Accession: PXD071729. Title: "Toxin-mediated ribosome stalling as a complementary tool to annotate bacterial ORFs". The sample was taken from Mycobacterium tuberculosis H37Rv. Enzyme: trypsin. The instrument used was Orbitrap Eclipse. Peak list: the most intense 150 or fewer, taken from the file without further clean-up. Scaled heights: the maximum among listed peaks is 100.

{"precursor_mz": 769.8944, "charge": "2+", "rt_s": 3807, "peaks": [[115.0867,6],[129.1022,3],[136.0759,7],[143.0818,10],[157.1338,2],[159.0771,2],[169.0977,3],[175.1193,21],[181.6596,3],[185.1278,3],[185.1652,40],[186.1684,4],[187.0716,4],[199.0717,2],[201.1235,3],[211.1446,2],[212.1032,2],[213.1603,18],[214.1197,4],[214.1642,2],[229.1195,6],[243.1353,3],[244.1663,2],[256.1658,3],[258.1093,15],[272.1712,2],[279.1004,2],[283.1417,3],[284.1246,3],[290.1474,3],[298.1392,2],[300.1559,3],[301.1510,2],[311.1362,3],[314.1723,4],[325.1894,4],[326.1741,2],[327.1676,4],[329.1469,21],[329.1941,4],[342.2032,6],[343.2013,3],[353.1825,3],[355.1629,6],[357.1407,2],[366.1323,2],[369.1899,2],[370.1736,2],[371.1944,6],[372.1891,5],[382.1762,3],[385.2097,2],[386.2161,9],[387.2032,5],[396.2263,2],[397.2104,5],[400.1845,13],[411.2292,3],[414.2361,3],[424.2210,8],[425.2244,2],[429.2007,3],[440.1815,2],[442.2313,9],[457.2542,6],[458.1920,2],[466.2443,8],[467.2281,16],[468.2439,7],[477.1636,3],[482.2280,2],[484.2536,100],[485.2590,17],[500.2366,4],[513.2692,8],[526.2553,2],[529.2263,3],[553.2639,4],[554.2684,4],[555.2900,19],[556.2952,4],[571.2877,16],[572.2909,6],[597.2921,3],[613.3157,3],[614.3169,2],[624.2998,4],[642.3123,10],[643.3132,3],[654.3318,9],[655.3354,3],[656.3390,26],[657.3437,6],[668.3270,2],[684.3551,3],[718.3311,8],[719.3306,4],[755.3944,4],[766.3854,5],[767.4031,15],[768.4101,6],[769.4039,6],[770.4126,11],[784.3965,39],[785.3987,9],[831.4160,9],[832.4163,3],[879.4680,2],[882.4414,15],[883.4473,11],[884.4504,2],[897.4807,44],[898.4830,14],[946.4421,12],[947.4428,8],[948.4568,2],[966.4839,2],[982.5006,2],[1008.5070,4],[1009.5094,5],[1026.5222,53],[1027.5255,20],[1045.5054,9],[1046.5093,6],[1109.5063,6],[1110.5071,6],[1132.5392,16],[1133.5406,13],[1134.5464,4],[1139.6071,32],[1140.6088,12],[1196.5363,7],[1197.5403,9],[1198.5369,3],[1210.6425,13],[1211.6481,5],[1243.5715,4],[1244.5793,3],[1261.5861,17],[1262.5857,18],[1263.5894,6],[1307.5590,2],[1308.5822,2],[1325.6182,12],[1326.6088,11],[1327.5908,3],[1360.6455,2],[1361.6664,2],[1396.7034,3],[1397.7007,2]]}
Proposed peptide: AAADALEIQTAPPDR (99%)
Theoretical neutral mass: 1537.7736 Da; Intensity explained: 56%; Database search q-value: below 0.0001; Organism: Mycobacterium tuberculosis; Precursor neutral mass: 1537.774 Da; Stretches of unproven order: none
Annotated peaks:
y4	484.25
y9	1026.52
y8	897.48
y7	784.40
y10	1139.61
y6	656.34
y1	175.12
b4	329.15
y9 M+1	1027.53
y5	555.29
y4 M+1	485.26
y4-NH3	467.23
int AAD	258.11
y8 M+1	898.48
b5	400.18
y11	1210.64
y10 M+1	1140.61
b7	642.31
b2	143.08
y7 M+1	785.40
y12-H2O²⁺	654.33
y4-H2O	466.24
b6	513.27
a2	115.09
y6 M+1	657.34
int EIQ	371.19
y3	387.20
a5	372.19
y11 M+1	1211.65
y7-H2O	766.39
y9-NH3	1009.51
b8	755.39
y9-H2O	1008.51
b3	214.12
int IQT-H2O	325.19
int ALE	314.17
int AD	187.07
y5 M+1	556.30
b7-H2O	624.30
int AL	185.13
int DAL	300.16
int LE	243.14
int DALE	429.20
int IQTA	414.24
b4-H2O	311.14
int AP	169.10
y13	1396.70
int IQT	343.20
b7 M+1	643.31
y2	290.15
int EIQ-H2O	353.18
b5-H2O	382.18
int AL-CO	157.13
y8-H2O	879.47
y3-NH3	370.17
b10-H2O	966.48
a4	301.15
a7	614.32
y3-H2O	369.19
y13 M+1	1397.70
int AD-CO	159.08
Looks chimeric with: IVESYDLM[Oxidation]NAGGPR (2+, m/z 769.37): b2 213.16, y2 272.17, y3 329.19, b3 342.20, y4 386.22, y5 457.25, y7 718.33, y8 831.42, y9 946.44, y10 1109.51, y11 1196.54